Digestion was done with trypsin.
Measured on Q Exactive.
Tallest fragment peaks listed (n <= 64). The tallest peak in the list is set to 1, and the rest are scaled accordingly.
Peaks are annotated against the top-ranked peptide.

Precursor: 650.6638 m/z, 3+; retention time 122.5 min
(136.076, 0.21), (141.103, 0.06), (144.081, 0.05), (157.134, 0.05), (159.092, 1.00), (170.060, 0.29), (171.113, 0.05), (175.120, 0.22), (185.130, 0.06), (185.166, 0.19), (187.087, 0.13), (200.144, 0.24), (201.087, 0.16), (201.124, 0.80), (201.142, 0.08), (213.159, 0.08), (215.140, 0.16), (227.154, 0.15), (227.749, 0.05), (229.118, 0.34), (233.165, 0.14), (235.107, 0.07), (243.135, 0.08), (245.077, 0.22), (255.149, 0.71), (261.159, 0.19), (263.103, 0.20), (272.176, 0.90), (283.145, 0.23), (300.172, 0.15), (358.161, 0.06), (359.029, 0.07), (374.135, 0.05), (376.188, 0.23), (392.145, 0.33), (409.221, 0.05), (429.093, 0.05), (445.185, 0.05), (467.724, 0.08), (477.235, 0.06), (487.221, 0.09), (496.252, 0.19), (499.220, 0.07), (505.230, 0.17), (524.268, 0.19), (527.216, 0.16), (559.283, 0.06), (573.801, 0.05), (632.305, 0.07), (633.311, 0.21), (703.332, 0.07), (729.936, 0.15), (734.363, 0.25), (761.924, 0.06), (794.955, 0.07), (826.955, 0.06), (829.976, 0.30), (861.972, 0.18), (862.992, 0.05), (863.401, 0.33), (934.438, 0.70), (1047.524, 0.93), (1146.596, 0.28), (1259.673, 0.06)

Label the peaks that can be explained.
y1 +R at 175.12, y3 +FS at 409.22, y4 +S at 496.25, y5 +H at 633.31, y6 +T at 734.36, y7 +E at 863.40, y8 +A at 934.44, y8^2 at 467.72, y9 +L at 1047.52, y9^2 at 524.27, y10 +V at 1146.60, y10^2 at 573.80, y11 +L at 1259.67, b2 +WL at 300.17, a2 at 272.18, LA-CO internal at 157.13, LA internal at 185.13, LV-CO internal at 185.17, AE internal at 201.09, LV internal at 213.16, LE-CO internal at 215.14, FL-CO internal at 233.17, SF internal at 235.11, LE internal at 243.14, ED internal at 245.08, FL internal at 261.16, DF internal at 263.10, LED internal at 358.16, EDF-H2O internal at 374.14, DFL internal at 376.19, EDF internal at 392.15, LEDF internal at 505.23, immonium W at 159.09

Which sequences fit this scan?
WLEDFLVLAETHSFSR
Confidence: 99%

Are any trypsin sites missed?
It has none.

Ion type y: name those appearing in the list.
y1, y3, y4, y5, y6, y7, y8, y9, y10 and y11.

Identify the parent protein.
Transcriptional regulator, LysR family (Pden_0940, A1B0K7), residues 5 to 20.

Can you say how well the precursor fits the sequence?
Error +0.6 ppm vs. calculated m/z 650.6634.